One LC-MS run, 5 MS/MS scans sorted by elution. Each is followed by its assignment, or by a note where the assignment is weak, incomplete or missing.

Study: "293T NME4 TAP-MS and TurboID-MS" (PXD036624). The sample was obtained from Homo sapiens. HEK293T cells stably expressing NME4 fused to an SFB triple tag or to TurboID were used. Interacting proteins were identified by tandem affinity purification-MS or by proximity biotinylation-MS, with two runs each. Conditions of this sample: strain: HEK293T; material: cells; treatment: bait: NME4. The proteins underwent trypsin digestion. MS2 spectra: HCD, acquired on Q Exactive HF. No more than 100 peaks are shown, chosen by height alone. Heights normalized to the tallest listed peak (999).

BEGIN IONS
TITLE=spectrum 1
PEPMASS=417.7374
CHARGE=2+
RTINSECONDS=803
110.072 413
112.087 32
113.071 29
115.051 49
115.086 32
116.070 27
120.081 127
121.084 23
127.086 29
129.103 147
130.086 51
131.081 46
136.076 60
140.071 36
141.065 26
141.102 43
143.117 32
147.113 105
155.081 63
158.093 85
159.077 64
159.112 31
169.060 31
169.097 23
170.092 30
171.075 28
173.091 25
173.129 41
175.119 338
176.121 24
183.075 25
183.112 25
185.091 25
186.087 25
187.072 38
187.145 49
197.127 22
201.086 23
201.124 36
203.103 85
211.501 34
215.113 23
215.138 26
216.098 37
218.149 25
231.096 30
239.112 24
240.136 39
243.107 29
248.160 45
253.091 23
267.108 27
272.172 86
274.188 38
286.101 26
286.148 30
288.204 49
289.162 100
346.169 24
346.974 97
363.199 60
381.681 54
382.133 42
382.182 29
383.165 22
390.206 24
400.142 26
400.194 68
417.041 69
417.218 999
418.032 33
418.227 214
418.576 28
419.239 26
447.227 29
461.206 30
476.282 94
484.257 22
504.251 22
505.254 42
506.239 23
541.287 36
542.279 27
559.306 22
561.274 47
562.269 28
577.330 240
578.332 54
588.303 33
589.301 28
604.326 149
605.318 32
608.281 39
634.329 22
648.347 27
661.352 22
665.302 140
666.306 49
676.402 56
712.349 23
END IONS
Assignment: ASVTITSR
Confidence: 0.85
Error: -0.5 ppm; Explained intensity: 19%; Source protein: Lipoamide acyltransferase component of branched-chain alpha-keto acid dehydrogenase complex, mitochondrial (DBT, P11182); Location: 106-113; Observed mass: 833.460 Da; Order not fixed by the main ion series: A1-S2, T6-S7
Peak identities: 175.12 y1+; 363.20 y3+; 476.28 y4+; 577.33 y5+; 676.40 y6+; 159.08 b2+; 158.09 y1-NH3+; 346.17 y3-NH3+; 141.07 b2-H2O+; 240.14 b3-H2O+; 131.08 a2+; 112.09 imm R-NH3; 176.12 y1+ 13C; 578.33 y5+ 13C

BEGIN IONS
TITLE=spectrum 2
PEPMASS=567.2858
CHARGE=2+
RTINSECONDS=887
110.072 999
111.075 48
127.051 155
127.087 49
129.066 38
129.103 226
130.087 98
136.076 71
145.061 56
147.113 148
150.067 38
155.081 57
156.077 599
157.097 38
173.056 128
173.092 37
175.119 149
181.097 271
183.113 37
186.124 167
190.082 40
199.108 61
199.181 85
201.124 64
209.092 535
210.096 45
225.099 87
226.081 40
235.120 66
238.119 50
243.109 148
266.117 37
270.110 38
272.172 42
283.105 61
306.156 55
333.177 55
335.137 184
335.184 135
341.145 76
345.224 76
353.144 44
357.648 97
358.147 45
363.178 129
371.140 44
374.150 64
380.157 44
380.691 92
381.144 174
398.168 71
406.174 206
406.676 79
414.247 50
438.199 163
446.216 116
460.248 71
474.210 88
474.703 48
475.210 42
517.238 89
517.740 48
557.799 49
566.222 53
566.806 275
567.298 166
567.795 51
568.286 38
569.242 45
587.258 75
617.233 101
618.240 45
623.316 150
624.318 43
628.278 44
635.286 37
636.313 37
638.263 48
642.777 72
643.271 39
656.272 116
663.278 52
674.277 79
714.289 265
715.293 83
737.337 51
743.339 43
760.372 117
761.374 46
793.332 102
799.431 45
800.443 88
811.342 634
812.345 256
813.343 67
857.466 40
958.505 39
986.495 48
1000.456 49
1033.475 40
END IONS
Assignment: unknown
Observed mass: 1132.557 Da

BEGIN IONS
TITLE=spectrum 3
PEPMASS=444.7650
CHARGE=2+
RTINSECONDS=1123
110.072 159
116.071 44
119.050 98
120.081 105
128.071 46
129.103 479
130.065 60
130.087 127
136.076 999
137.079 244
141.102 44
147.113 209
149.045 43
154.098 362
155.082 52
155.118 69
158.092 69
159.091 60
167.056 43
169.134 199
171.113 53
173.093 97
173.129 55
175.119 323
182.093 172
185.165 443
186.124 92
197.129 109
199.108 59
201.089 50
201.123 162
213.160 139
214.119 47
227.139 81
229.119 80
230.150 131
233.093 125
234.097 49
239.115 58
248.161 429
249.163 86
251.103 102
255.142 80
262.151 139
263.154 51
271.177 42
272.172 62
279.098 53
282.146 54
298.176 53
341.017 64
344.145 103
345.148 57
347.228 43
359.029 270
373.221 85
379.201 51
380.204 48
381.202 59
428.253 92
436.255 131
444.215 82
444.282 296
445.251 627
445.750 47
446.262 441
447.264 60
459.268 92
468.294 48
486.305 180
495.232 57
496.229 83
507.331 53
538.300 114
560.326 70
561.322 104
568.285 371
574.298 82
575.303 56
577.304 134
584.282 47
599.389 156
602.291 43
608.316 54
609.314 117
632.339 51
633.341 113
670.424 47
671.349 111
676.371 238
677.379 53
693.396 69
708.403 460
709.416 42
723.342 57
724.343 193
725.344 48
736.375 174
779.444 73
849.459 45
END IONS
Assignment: VIVMPTTK
Confidence: 0.80
Observed mass: 887.515 Da
Peak identities: 147.11 y1+; 248.16 y2+; 577.30 y5+; 676.37 y6+; 213.16 b2+; 129.10 y1-H2O+; 130.09 y1-NH3+; 230.15 y2-H2O+; 428.25 y4-H2O+; 185.17 a2+; 436.26 parent-NH3++; 249.16 y2+ 13C; 677.38 y6+ 13C

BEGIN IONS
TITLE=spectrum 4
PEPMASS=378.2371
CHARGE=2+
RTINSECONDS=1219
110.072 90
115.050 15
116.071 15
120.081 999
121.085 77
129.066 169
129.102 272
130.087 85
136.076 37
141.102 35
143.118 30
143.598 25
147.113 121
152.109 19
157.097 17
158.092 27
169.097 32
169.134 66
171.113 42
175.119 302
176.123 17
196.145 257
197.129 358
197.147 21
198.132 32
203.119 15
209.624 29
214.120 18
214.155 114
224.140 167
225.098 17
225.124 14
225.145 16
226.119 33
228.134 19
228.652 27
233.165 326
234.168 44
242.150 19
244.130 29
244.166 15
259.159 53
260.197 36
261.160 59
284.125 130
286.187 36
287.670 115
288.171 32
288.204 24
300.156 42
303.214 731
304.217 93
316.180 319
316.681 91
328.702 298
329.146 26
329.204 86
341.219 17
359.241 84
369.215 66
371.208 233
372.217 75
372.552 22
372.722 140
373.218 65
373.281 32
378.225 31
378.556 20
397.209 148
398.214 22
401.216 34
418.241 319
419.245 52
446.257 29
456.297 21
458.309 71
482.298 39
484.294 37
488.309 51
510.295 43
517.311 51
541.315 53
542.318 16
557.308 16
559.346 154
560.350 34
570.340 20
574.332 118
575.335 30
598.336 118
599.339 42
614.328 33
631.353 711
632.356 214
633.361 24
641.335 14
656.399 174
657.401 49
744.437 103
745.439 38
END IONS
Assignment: VPADLLK
Confidence: 0.90
Error: +1.0 ppm; Explained intensity: 19%; Observed mass: 754.460 Da; Order not fixed by the main ion series: none
Peak identities: 147.11 y1+; 260.20 y2+; 373.28 y3+; 488.31 y4+; 559.35 y5+; 656.40 y6+; 328.70 y6++; 197.13 b2+; 129.10 y1-H2O+; 130.09 y1-NH3+; 169.13 a2+; 198.13 b2+ 13C; 329.20 y6++ 13C; 560.35 y5+ 13C; 657.40 y6+ 13C
Probable second peptide in the scan: QIFLGGVDKR (3+), giving 175.12 y1+; 242.15 b2+; 303.21 y2+; 418.24 y3+; 517.31 y4+; 574.33 y5+; 631.35 y6+; 744.44 y7+

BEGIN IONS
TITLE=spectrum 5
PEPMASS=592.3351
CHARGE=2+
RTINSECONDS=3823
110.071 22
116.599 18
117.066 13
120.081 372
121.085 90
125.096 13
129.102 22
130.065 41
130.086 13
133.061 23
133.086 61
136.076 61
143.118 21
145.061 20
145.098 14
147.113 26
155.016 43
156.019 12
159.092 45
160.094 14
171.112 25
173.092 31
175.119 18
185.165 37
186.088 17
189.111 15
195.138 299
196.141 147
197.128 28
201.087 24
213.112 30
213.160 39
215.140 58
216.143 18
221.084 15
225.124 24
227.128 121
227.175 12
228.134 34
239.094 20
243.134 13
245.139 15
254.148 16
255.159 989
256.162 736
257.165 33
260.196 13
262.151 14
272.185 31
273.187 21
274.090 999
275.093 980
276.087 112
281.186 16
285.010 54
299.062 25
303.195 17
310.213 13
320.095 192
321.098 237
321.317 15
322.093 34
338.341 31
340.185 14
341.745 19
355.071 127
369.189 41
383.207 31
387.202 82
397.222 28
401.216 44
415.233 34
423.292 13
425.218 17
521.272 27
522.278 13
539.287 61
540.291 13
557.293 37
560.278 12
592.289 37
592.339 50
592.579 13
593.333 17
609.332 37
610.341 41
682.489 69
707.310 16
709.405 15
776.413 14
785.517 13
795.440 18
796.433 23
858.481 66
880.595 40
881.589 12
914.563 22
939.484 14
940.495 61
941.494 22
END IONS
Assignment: no reliable match
Observed mass: 1182.656 Da